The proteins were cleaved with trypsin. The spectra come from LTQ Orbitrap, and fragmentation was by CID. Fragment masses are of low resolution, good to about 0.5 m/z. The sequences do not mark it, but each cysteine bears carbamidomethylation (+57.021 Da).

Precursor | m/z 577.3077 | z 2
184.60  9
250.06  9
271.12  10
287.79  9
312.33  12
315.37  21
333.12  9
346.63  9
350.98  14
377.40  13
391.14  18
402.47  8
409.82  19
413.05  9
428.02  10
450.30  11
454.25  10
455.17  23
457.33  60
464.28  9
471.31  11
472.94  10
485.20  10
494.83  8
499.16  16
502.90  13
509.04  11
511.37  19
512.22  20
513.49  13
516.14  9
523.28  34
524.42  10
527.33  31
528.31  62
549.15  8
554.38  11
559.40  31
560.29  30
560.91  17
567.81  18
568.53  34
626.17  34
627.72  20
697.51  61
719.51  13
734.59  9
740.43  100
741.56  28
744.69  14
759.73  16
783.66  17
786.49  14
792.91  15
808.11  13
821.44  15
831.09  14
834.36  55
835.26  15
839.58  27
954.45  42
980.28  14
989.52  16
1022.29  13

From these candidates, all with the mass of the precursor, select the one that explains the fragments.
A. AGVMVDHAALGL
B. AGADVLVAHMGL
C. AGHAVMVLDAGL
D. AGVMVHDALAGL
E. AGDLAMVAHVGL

Pick B, AGADVLVAHMGL. b and y ions that find a matching peak: 4 for A, 14 for B, 3 for C, 5 for D and 6 for E.

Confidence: confident
Peak labels:
y4	457.33
y5	528.31
y7	740.43
y8	839.58
y9	954.45
y10²⁺	513.49
b4	315.37
b6	527.33
b7	626.17
b8	697.51
b9	834.36
precursor-H2O²⁺	568.53
y7 iso1	741.56
b9 iso1	835.26